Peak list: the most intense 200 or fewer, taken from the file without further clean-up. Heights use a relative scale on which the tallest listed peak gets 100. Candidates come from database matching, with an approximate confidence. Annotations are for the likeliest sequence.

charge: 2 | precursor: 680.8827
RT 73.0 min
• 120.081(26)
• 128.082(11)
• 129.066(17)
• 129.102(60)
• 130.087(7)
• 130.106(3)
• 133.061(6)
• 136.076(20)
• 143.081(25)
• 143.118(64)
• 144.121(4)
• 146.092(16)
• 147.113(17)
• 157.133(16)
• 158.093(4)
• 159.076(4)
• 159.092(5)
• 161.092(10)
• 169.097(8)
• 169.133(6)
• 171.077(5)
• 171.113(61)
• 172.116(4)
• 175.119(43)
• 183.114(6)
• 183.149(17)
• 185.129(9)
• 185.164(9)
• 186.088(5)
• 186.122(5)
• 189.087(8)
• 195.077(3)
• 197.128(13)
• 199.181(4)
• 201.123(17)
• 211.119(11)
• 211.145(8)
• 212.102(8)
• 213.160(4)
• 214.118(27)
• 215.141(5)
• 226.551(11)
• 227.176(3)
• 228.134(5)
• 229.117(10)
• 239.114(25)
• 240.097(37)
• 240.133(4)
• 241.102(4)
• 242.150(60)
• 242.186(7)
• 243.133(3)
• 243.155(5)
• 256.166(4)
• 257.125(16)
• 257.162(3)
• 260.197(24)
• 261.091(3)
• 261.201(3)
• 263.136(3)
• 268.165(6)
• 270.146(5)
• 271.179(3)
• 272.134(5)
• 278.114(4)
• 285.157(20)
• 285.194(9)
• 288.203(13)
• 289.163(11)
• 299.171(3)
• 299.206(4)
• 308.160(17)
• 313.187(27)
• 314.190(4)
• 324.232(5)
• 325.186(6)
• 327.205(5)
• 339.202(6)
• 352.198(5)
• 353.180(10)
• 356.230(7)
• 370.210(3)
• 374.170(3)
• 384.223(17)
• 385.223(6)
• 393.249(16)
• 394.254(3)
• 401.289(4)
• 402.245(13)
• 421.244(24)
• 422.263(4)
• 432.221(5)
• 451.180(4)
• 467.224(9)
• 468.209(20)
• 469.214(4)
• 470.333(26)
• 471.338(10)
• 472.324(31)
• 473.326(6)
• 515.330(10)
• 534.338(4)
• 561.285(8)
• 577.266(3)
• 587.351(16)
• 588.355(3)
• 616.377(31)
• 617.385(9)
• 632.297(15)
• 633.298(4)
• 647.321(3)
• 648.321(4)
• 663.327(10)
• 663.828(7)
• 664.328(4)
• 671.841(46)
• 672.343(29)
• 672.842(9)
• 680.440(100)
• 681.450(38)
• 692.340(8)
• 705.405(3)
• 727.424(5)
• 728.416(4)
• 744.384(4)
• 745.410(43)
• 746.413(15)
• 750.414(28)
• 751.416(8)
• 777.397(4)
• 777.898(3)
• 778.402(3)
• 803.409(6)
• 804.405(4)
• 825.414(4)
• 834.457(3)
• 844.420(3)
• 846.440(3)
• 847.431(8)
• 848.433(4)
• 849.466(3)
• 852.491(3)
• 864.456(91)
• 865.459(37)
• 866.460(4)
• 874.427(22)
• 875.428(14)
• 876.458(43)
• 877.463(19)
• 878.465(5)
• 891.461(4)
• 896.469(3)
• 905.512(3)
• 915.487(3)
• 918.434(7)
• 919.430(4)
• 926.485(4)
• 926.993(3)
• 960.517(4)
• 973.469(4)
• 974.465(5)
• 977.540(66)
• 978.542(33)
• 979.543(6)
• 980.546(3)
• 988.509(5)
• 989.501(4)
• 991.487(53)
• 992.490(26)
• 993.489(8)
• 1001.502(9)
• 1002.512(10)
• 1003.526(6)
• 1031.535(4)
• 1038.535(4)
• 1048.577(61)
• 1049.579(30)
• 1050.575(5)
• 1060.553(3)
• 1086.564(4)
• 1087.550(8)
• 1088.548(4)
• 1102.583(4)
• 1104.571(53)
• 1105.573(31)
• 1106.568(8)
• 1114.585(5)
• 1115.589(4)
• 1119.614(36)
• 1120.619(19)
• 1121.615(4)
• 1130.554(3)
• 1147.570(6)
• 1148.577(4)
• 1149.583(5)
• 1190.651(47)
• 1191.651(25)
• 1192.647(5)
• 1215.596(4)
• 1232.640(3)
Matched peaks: y(7) = 864.456 | y(8) = 977.540 | a(2) = 143.118 | b(2) = 171.113 | y(9) = 1048.577 | b(3) = 242.150 | y(11) = 1190.651 | y(1) = 175.119 | y(7) isotope = 865.459 | y(10) = 1119.614 | y(8) isotope = 978.542 | y(4) = 472.324 | y(9) isotope = 1049.579 | y(6) = 750.414 | int(AAA) = 214.118 | b(4) = 313.187 | y(11) isotope = 1191.651 | Y immonium = 136.076 | y(10) isotope = 1120.619 | b(5) = 384.223 | y(5) = 587.351 | y(2) = 288.203 | a(4) = 285.194 | y(6) isotope = 751.416 | y(7)-NH3 = 847.431 | a(5) = 356.230 | y(4) isotope = 473.326 | b(5) isotope = 385.223 | y(8) 2nd isotope = 979.543 | y(9) 2nd isotope = 1050.575 | int(AAAI) = 327.205 | y(11) 2nd isotope = 1192.647 | b(3) isotope = 243.155 | y(7) 2nd isotope = 866.460 | y(10) 2nd isotope = 1121.615 | int(AAI) = 256.166 | b(2) isotope = 172.116 | a(2) isotope = 144.121 | b(4) isotope = 314.190 | y(1)-NH3 = 158.093 | y(7)-NH3 isotope = 848.433 | y(8)-NH3 = 960.517 | y(3) = 401.289 | y(10)-NH3 = 1102.583 | y(8) 3rd isotope = 980.546 | int(AIN) = 299.171 | y(7)-H2O = 846.440 | y(5) isotope = 588.355 | y(2)-NH3 = 271.179 | int(AAIN) = 370.210
Likeliest peptide: AVAAAINYDALIR
Match probability: 0.99
Close rivals: none
PTMs: none | Molecular formula: C61H101N17O18 | Monoisotopic mass: 1359.7510 Da | Mass error: -0.1 ppm | Intensity explained: 37% | Bonds covered: 11 of 12 | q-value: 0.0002 | Protein match: ABC-type dipeptide transport system, periplasmic component (Ferpe_0761, H9UBI5) | Protein positions: 376-388 | Organism: Fervidobacterium pennivorans | Measured neutral mass: 1359.751 Da
Another precursor seems to contribute: STGQLKEFFKELAEQER (3+), giving b(2) = 189.087 | y(3) = 432.221 | y(5) = 632.297 | b(7) = 744.384 | y(7) = 874.427 | b(8) = 891.461 | y(9) = 1149.583

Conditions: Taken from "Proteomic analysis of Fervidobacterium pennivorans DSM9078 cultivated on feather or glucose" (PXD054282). The sample material stems from Fervidobacterium pennivorans DSM 9078. Sample conditions: strain: DSM 9078; genome: CP003260. For digestion, trypsin was used. The measurements were made on Orbitrap Exploris 480.